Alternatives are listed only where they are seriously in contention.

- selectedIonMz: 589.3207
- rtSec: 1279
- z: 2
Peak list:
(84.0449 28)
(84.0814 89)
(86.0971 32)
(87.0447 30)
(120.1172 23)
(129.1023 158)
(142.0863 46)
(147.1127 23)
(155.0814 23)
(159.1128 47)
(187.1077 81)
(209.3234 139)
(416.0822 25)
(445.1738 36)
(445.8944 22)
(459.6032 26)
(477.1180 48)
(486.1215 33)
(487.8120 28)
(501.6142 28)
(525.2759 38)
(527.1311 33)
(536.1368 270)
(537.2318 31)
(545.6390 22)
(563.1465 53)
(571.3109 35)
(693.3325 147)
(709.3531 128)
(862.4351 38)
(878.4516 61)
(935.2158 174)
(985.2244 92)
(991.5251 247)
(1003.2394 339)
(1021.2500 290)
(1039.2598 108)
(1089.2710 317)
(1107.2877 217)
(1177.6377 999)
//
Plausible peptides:
1. SVLGKGSMRDK (probable, 90%)
Modifications: none
Elemental formula: C48H88N16O16S
Precursor mass error: -1.4 ppm
Bond coverage: 4 of 10
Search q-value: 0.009
Precursor neutral mass: 1176.627 Da
Residues the ladder does not order: S1-V2, G4-K5, G6-D10
Fragment ions: imm. K-NH3 (84.0814) | imm. L/I (86.0971) | y1-H2O (129.1023) | y1 (147.1127) | a2 (159.1128) | b2 (187.1077) | y6 (693.3325) | y8 (878.4516) | precursor (1177.6377)

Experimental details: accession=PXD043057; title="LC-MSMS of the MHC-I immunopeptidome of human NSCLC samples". Derived from Homo sapiens. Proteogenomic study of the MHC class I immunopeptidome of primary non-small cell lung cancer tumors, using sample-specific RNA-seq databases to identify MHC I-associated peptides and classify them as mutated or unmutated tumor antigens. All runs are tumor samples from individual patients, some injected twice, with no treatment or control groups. Experimental condition: material: lung tumor tissue; clinical group: non-small cell lung carcinoma; extract: MHC class I immunoprecipitation (W6/32), eluted peptides. Measurement was carried out with no protease digestion. Instrument of acquisition: orbitrap.